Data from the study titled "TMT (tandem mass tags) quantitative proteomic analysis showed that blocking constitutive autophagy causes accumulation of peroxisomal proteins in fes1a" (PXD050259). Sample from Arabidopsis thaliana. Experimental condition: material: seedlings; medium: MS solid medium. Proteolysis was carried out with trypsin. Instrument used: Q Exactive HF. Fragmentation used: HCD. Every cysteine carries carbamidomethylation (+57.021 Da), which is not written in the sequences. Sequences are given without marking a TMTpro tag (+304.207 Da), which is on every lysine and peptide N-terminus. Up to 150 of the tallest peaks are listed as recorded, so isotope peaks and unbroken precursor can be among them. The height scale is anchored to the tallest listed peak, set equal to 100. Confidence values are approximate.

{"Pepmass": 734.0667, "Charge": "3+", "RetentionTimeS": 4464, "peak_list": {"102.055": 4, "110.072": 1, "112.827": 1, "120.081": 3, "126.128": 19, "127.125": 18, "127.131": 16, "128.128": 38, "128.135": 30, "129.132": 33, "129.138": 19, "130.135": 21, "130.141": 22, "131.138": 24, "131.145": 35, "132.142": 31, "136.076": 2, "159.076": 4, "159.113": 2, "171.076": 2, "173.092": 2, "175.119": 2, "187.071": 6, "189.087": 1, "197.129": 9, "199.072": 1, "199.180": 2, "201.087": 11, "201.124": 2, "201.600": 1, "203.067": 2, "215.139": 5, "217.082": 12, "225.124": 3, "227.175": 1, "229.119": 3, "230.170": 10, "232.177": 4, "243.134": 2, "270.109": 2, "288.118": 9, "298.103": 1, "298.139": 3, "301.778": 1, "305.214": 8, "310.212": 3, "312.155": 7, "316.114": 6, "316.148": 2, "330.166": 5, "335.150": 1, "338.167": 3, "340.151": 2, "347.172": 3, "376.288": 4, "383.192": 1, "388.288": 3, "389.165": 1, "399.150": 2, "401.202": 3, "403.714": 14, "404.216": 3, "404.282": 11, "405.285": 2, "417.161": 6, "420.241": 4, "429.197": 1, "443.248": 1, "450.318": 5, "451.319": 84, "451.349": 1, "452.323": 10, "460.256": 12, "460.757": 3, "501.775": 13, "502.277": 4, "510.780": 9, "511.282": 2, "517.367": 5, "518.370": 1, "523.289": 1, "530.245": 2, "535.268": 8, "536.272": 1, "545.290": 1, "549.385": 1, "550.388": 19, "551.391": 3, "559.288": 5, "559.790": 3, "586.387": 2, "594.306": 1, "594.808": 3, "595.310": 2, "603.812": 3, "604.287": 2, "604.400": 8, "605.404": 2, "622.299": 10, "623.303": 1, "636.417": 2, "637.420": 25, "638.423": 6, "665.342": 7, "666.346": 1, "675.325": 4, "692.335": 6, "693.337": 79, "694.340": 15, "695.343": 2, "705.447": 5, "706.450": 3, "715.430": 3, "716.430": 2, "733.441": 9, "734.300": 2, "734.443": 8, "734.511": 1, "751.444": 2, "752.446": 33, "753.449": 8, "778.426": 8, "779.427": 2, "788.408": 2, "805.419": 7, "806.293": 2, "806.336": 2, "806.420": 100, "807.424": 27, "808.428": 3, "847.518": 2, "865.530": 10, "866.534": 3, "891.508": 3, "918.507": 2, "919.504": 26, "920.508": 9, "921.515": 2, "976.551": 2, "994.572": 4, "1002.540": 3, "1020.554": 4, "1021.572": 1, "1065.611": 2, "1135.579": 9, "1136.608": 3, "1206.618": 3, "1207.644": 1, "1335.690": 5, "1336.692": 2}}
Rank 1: DDSALLTDAEIDSVK, 0.99
Mods: only the fixed ones; Matched intensity: 80%; Order taken from the database: none
Annotated peaks: imm. E at 102.055, tag reporter at 126.128, tag reporter at 127.125, tag reporter at 127.131, tag reporter at 128.128, tag reporter at 128.135, tag reporter at 129.132, tag reporter at 129.138, tag reporter at 130.135, tag reporter at 130.141, tag reporter at 131.138, tag reporter at 131.145, tag reporter at 132.142, int SA at 159.076, int AE-28 at 173.092, int DA at 187.071, int TD-28 at 189.087, int LT-18 at 197.129, int TD-18 at 199.072, int LL-28 at 199.180, int AE at 201.087, int ID-28 at 201.124, int DS at 203.067, int LT at 215.139, int TD at 217.082, int EI-18 at 225.124, int LL at 227.175, int ID at 229.119, int EI at 243.134, int TDA-18 at 270.109, int TDA at 288.118, int DAE-18 at 298.103, int IDS-18 at 298.139, tag ion at 305.214, int LTD-18 at 312.155, int DAE at 316.114, int IDS at 316.148, int LTD at 330.166, int LTDA at 401.202, int TDAE at 417.161, b(1) at 420.241, int DAEI at 429.197, int LLTD at 443.248, y(1) at 451.319, y(1) M+1 at 452.323, b(2) at 535.268, b(2) M+1 at 536.272, y(2) at 550.388, y(2) M+1 at 551.391, a(3) at 594.306, b(3)-18 at 604.287, b(3) at 622.299, b(3) M+1 at 623.303, y(3) at 637.420, y(3) M+1 at 638.423, a(4) at 665.342, a(4) M+1 at 666.346, b(4)-18 at 675.325, b(4) at 693.337, b(4) M+1 at 694.340, b(4) M+2 at 695.343, y(4) at 752.446, y(4) M+1 at 753.449, a(5) at 778.426, a(5) M+1 at 779.427, b(5)-18 at 788.408, b(5) at 806.420, b(5) M+1 at 807.424, b(5) M+2 at 808.428, y(5)-18 at 847.518, y(5) at 865.530, y(5) M+1 at 866.534, a(6) at 891.508, b(6) at 919.504, b(6) M+1 at 920.508, b(6) M+2 at 921.515, y(6) at 994.572, b(7)-18 at 1002.540, b(7) at 1020.554, y(7) at 1065.611, b(8) at 1135.579, b(9) at 1206.618